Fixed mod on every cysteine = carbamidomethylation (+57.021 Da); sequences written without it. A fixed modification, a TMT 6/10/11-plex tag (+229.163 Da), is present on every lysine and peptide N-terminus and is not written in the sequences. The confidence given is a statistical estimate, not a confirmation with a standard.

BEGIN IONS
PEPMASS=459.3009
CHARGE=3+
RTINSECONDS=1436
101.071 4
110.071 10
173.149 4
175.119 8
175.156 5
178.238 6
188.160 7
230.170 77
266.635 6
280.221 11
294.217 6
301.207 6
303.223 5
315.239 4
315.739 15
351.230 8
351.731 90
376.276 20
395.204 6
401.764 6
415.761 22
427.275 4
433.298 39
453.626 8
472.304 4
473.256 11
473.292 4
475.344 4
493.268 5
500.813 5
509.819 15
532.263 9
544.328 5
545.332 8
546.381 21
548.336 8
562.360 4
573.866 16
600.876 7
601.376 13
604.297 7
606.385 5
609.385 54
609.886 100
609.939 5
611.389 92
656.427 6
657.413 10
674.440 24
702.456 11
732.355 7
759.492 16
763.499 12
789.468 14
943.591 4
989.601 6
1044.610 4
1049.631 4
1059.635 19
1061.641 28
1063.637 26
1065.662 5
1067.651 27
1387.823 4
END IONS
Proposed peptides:
1. KDGAAVK 0.99
Theoretical neutral mass: 1374.8803 Da | Precursor error: +0.4 ppm | Intensity explained: 31% | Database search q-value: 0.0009 | From protein: Serpin domain-containing protein (SERPINI2, A0ABI7WT10) | Measured neutral mass: 1374.881 Da
Peak identities: 230.17 (intact tag) | 294.22 (b1²⁺) | 351.73 (b2²⁺) | 376.28 (y1) | 415.76 (b4²⁺) | 453.63 (prec-NH3³⁺) | 475.34 (y2) | 500.81 (b6²⁺) | 546.38 (y3) | 657.41 (y5-NH3) | 674.44 (y5) | 702.46 (b2) | 789.47 (y6)

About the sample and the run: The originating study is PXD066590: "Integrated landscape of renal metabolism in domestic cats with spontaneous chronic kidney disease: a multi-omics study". Species of origin: Felis catus. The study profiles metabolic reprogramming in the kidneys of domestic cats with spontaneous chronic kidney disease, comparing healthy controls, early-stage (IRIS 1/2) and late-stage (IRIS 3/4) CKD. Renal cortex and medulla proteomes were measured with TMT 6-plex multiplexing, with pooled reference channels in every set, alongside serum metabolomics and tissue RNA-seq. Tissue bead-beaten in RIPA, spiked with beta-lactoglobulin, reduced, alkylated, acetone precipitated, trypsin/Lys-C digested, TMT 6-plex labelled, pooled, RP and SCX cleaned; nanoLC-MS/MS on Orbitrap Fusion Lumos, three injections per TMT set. Experimental condition: material: kidney medulla. Proteolysis: trypsin. MS instrument: Orbitrap Fusion Lumos.